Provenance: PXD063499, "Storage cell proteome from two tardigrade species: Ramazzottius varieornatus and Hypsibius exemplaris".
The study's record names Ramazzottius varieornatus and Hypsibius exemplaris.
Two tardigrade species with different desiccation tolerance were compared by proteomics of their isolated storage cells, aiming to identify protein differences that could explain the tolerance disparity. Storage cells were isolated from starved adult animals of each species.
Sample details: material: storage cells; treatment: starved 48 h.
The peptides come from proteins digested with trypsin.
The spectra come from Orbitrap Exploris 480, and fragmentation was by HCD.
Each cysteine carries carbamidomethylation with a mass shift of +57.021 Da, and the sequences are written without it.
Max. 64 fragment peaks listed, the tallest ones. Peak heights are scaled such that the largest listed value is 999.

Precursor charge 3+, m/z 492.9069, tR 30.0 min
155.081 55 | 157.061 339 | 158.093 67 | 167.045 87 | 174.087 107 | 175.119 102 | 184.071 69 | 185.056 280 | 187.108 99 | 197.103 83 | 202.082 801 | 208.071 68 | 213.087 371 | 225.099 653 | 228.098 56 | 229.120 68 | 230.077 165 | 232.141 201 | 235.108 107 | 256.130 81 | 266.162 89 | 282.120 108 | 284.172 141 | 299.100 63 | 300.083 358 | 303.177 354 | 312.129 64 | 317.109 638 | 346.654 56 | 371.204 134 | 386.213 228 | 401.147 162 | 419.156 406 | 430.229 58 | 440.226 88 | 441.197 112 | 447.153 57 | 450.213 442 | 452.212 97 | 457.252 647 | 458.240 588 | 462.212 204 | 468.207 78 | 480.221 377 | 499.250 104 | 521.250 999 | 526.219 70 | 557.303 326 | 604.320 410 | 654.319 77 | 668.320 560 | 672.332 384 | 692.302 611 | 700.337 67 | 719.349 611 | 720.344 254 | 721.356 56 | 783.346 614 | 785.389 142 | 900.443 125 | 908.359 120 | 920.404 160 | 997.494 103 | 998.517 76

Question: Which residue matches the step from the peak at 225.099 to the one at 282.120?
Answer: Subtraction gives 57.021, which matches the residue mass of glycine (G) (57.021).

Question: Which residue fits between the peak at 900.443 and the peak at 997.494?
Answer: Peak-to-peak difference 97.051; matches proline (P), residue mass 97.053.

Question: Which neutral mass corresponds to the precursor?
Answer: 1475.699 Da, obtained as 3 × (m/z − 1.00728).

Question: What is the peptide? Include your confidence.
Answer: SHGPTPDLDVSSHK
Estimated probability: 0.99

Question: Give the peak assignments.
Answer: a2 at 197.103; b2 at 225.099; int. GPT at 256.130; y2-H2O at 266.162; b3 at 282.120; y2 at 284.172; int. SSH at 312.129; b7^2 at 346.654; y3 at 371.204; y4-H2O at 440.226; int. PDLD at 441.197; y4 at 458.240; b5-H2O at 462.212; b5 at 480.221; y9^2 at 499.250; y5 at 557.303; y6-H2O at 654.319; y6 at 672.332; b7 at 692.302; y8 at 900.443; b9 at 920.404; y9 at 997.494
Probable second peptide in the scan: SNDFAM(+15.99)AGR (2+, m/z 492.71): y1 at 175.119; b2 at 202.082; y2 at 232.141; y3 at 303.177; b3 at 317.109; y4 at 450.213; y5 at 521.250; y6 at 668.320; y7 at 783.346